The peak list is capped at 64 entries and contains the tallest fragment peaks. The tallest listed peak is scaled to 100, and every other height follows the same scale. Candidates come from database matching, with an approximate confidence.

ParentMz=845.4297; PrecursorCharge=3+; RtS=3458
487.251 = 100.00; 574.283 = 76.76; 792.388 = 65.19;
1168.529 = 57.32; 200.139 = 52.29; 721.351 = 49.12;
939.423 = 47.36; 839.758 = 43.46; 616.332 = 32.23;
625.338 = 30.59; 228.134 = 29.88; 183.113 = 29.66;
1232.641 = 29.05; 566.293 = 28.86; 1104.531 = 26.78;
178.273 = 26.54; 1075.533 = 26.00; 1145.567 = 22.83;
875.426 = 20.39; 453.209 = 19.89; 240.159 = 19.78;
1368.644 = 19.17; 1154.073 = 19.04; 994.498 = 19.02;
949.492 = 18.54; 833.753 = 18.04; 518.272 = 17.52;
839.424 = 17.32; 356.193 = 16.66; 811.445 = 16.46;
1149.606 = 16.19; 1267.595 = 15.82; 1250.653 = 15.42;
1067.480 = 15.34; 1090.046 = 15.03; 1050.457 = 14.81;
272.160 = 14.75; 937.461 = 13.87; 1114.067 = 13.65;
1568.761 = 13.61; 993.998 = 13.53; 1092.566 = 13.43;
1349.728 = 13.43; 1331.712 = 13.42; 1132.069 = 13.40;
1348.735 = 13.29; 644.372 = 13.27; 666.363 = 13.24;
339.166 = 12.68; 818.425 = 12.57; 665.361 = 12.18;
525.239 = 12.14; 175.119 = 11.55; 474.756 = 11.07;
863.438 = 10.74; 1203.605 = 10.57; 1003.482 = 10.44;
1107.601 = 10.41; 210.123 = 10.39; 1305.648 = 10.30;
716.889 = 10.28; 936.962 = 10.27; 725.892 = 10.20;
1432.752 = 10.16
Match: QVQNLVFHSLTVTQM(ox)AFSPNEK
Assignment confidence: 99%
Chemical formula: C112H176N30O35S
Calculated mass: 2533.2635 Da
Precursor error: +1.5 ppm
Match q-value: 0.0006
Precursor neutral mass: 2533.267 Da
Order not fixed by the main ion series: N4-H8, S9-L10, P19-K22
Assignments: 200.139 a2+, 210.123 b2-H2O+, 228.134 b2+, 339.166 b3-NH3+, 356.193 b3+, 453.209 b4-NH3+, 474.756 b8-H2O++, 487.251 y4+, 518.272 b9-H2O++, 525.239 y9-H2O++, 566.293 b5-NH3+, 574.283 y5+, 625.338 b11-H2O++, 665.361 b6-NH3+, 721.351 y6+, 725.892 b13-NH3++, 792.388 y7+, 811.445 b7-H2O+, 839.424 parent-H2O+++, 839.758 parent-NH3+++, 863.438 b15-NH3++, 875.426 y8-CH4SO+, 939.423 y8+, 949.492 b8-NH3+, 1003.482 y9-CH4SO+, 1050.457 y9-NH3+, 1067.480 y9+, 1090.046 y19++, 1104.531 y10-CH4SO+, 1145.567 y20-NH3++, 1149.606 b10-NH3+, 1154.073 y20++, 1168.529 y10+, 1203.605 y21++, 1250.653 b11-NH3+, 1267.595 y11+, 1348.735 b12-H2O+, 1349.728 b12-NH3+, 1368.644 y12+, 1568.761 y14+

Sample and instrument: enzyme=trypsin. Instrument for these spectra: Orbitrap Fusion Lumos.